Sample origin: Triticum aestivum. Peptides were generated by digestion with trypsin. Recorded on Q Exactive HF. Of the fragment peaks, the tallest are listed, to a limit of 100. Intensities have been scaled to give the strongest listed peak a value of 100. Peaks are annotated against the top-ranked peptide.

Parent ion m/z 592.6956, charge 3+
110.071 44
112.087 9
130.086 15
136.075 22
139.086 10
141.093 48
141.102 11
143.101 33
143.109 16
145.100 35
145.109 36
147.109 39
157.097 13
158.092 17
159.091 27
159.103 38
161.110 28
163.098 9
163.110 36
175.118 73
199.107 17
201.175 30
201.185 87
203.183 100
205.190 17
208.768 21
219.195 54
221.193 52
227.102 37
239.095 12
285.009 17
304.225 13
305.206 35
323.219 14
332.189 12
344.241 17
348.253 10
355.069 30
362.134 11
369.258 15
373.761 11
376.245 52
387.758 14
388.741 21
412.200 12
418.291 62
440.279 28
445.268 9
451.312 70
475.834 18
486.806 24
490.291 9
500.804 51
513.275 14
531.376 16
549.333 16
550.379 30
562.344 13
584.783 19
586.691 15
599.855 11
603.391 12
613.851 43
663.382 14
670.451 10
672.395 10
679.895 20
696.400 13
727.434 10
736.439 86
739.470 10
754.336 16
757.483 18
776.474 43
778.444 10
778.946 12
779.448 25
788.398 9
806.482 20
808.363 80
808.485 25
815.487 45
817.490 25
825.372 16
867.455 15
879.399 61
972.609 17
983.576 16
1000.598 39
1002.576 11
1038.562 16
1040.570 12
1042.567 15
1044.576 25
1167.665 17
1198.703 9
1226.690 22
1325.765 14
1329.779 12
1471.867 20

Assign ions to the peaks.
y1 +K[+304.2054]: 451.312
y2 +V: 550.379
y4 +PE: 776.474
y4++: 388.741
y6 +PE: 1002.576
y9++ +IRS: 679.895
b1 +[+304.2054]-I: 418.291
b2 +I: 531.376
b3++ +R: 344.241
b4++ +S: 387.758
b6 +PE: 1000.598
b6++: 500.804
b7++ +P: 549.333
b8 +E: 1226.690
b8++: 613.851
b9 +V: 1325.765
b9++: 663.382
b3-NH3: 670.451
b4-NH3: 757.483
b6-NH3: 983.576
a6: 972.609
a8: 1198.703
p-H2O+++: 586.691
Imm-R-NH3: 112.087

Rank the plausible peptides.
* [+304.2054]-IIRSPEPEVK[+304.2054] 0.99